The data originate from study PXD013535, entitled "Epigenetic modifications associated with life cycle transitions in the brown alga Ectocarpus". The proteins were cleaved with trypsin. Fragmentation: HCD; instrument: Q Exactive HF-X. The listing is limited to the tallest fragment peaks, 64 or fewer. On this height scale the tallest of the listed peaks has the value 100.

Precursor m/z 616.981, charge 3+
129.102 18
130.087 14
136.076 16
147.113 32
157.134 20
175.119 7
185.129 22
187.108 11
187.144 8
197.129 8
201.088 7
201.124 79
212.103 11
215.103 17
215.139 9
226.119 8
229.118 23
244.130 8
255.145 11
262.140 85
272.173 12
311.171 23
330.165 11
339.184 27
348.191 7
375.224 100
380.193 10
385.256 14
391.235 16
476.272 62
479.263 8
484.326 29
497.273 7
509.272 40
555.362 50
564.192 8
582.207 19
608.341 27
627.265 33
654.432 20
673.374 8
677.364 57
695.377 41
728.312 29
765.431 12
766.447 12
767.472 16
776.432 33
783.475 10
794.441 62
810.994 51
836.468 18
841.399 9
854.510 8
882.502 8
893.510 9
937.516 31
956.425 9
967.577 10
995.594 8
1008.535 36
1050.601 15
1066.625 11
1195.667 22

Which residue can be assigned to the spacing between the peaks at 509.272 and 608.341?
Spacing 99.069 -> valine (V), residue mass 99.068.

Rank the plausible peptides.
VPTPNVSVVDLTC[Trioxidation]TLDK (prob. 0.85)

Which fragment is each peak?
129.102 [y1-H2O+] | 130.087 [y1-NH3+] | 147.113 [y1+] | 187.108 [int. VS] | 187.144 [int. LT-CO] | 197.129 [b2+] | 201.124 [int. DL-CO] | 212.103 [int. PN] | 215.103 [int. VD] | 215.139 [int. LT] | 229.118 [int. DL] | 244.130 [y2-H2O+] | 262.140 [y2+] | 311.171 [int. PNV] | 330.165 [int. DLT] | 375.224 [y3+] | 476.272 [y4+] | 497.273 [int. PNVSV] | 509.272 [b5+] | 608.341 [b6+] | 627.265 [y5+] | 677.364 [b7-H2O+] | 695.377 [b7+] | 728.312 [y6+] | 766.447 [a8+] | 776.432 [b8-H2O+] | 794.441 [b8+] | 841.399 [y7+] | 893.510 [b9+] | 956.425 [y8+] | 1008.535 [b10+]

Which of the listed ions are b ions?
b2, b5, b6, b7, b8, b9 and b10.

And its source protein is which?
Glyceraldehyde-3-phosphate dehydrogenase (GAP, D7FSU9), residues 277 to 293.